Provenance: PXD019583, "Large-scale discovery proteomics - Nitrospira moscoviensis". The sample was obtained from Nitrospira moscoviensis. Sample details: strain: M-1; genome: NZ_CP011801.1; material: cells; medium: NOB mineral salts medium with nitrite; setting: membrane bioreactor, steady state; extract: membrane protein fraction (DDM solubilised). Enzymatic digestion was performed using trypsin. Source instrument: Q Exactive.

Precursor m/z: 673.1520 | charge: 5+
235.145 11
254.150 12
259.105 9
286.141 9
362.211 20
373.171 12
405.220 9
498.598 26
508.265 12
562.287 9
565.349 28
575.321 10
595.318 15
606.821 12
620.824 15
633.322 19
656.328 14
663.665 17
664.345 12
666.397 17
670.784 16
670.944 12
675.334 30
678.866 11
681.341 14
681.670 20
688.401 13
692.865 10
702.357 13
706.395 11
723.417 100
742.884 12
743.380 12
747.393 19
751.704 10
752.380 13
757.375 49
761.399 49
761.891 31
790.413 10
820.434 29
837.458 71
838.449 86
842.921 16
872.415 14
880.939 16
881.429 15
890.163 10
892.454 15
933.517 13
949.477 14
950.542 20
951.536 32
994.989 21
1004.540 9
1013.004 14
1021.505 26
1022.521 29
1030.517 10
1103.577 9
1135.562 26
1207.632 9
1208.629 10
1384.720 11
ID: [Gln->pyro-Glu]-QAVPLHREQVGWHYVNSGIDAALNGTYRVK
Estimated confidence: very likely
Mods: cyclisation to pyroglutamate on the N-terminus; Formula: C151H229N45O43; Theoretical neutral mass: 3360.7116 Da; Mass error: +3.6 ppm; Cleavages seen: 13 of 29; Taxon: Nitrospira moscoviensis
Peak assignments:
235.145 11 unknown
254.150 12 a3
259.105 9 internal NSG
286.141 9 internal GID
362.211 20 y6++
373.171 12 internal SGID
405.220 9 unknown
498.598 26 unknown
508.265 12 unknown
562.287 9 b14+++
565.349 28 y4
575.321 10 unknown
595.318 15 y11-H2O++
606.821 12 unknown
620.824 15 unknown
633.322 19 b16+++
656.328 14 unknown
663.665 17 unknown
664.345 12 unknown
666.397 17 y5
670.784 16 unknown
670.944 12 unknown
675.334 30 unknown
678.866 11 unknown
681.341 14 b18+++
681.670 20 b18+++ M+1
688.401 13 unknown
692.865 10 b12++
702.357 13 unknown
706.395 11 y6-NH3
723.417 100 y6
742.884 12 unknown
743.380 12 unknown
747.393 19 unknown
751.704 10 unknown
752.380 13 b13-H2O++
757.375 49 b20+++
761.399 49 b13++
761.891 31 unknown
790.413 10 unknown
820.434 29 y7-NH3
837.458 71 y7
838.449 86 unknown
842.921 16 b14++
872.415 14 unknown
880.939 16 unknown
881.429 15 unknown
890.163 10 unknown
892.454 15 b15++
933.517 13 y8-NH3
949.477 14 b16++
950.542 20 y8
951.536 32 unknown
994.989 21 unknown
1004.540 9 y9-NH3
1013.004 14 b18-NH3++
1021.505 26 b18++
1022.521 29 unknown
1030.517 10 unknown
1103.577 9 unknown
1135.562 26 b20++
1207.632 9 y11
1208.629 10 y11 M+1
1384.720 11 b12